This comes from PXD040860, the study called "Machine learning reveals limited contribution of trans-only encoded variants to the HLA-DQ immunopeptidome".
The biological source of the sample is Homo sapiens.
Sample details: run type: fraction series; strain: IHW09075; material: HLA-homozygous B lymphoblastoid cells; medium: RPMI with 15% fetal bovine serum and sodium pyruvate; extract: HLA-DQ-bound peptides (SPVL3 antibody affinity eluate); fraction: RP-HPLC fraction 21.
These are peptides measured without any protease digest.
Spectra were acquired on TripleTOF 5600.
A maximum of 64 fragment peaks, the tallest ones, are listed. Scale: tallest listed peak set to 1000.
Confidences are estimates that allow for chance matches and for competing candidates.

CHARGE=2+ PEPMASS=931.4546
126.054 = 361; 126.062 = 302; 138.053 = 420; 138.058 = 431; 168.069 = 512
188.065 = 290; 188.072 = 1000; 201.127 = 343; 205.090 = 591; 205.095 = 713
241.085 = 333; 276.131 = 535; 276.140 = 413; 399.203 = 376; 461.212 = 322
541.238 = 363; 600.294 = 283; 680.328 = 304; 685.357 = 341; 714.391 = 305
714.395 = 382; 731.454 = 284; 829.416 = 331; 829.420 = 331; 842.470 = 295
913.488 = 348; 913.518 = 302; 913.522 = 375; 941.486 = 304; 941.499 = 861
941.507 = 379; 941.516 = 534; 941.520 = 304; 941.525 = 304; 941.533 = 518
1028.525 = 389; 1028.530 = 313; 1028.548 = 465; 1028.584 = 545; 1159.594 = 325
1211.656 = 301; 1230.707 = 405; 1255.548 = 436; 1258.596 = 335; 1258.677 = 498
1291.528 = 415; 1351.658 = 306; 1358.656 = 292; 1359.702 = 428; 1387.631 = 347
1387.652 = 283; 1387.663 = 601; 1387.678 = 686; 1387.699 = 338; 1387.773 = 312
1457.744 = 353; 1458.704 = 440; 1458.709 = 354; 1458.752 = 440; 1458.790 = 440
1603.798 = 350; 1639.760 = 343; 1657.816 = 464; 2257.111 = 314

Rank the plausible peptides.
1. IDISERQVSTEEAQAW	99%

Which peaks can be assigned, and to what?
201.127 (a2) | 205.095 (y1) | 276.131 (y2) | 685.357 (b12-H2O++) | 714.391 (b6) | 829.416 (b15++) | 842.470 (b7) | 913.518 (a8) | 941.507 (b8) | 1028.530 (b9) | 1258.596 (b11) | 1387.663 (b12) | 1458.709 (b13) | 1639.760 (b15-H2O) | 1657.816 (b15)